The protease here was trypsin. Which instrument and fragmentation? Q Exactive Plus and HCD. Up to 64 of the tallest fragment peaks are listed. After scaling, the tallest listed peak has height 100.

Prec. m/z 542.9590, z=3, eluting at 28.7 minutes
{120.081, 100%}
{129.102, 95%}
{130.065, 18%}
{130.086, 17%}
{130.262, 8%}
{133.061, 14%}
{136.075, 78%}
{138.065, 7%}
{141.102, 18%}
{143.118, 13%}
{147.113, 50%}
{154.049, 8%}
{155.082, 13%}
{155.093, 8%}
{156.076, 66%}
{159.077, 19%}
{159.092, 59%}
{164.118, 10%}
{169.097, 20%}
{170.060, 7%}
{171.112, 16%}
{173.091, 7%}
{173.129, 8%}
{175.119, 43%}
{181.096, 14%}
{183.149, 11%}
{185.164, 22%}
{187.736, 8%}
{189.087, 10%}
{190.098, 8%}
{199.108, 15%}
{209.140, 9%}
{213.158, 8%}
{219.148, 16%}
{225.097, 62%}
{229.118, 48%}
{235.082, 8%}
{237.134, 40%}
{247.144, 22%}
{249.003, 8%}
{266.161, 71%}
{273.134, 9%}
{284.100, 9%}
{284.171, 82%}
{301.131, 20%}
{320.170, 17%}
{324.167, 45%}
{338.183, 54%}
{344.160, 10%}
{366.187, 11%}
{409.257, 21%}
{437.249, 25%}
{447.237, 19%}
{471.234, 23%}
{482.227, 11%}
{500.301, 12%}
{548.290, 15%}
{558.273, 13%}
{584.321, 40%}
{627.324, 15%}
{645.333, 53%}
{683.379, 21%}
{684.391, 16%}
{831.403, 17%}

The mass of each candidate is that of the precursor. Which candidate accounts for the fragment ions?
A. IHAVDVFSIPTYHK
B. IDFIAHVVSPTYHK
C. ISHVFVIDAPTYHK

ISHVFVIDAPTYHK, choice C. A count of matched b and y ions gives 5 for A, 6 for B and 10 for C.

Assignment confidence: 0.99
Fragment annotation:
147.113  y1 +K
284.171  y2 +H
447.237  y3 +Y
548.290  y4 +T
645.333  y5 +P
831.403  y7 +DA
338.183  b3 +ISH
437.249  b4 +V
584.321  b5 +F
683.379  b6 +V
129.102  y1-H2O
130.086  y1-NH3
266.161  y2-H2O
627.324  y5-H2O
320.170  b3-H2O
173.129  a2
409.257  a4
324.167  int. SHV
471.234  int. SHVF
120.081  imm. F
136.075  imm. Y